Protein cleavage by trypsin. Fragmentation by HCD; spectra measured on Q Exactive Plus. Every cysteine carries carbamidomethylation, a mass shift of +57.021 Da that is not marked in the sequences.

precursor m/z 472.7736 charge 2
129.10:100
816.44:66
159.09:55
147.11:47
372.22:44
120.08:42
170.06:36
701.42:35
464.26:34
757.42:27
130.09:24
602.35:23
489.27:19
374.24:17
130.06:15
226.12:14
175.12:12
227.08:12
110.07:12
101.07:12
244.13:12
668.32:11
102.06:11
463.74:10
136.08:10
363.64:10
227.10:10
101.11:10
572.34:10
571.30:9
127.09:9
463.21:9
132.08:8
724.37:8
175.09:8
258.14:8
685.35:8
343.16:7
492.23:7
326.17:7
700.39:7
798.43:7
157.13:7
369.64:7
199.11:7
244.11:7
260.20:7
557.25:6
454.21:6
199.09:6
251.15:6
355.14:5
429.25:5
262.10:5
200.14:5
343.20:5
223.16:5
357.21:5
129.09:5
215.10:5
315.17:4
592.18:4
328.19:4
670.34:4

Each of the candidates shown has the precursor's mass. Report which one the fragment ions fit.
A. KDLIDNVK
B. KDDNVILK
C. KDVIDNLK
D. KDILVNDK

C

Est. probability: 0.99
Ion assignments:
m/z 101.11: a1
m/z 129.10: y1-H2O
m/z 130.09: y1-NH3
m/z 147.11: y1
m/z 226.12: b2-H2O
m/z 227.10: b2-NH3
m/z 244.13: b2
m/z 260.20: y2
m/z 326.17: b3-NH3
m/z 328.19: int. DVI
m/z 343.16: int. IDN
m/z 343.20: b3
m/z 357.21: y3-NH3
m/z 374.24: y3
m/z 464.26: precursor-NH3++
m/z 489.27: y4
m/z 571.30: b5
m/z 602.35: y5
m/z 668.32: b6-NH3
m/z 685.35: b6
m/z 701.42: y6
m/z 798.43: b7
m/z 816.44: y7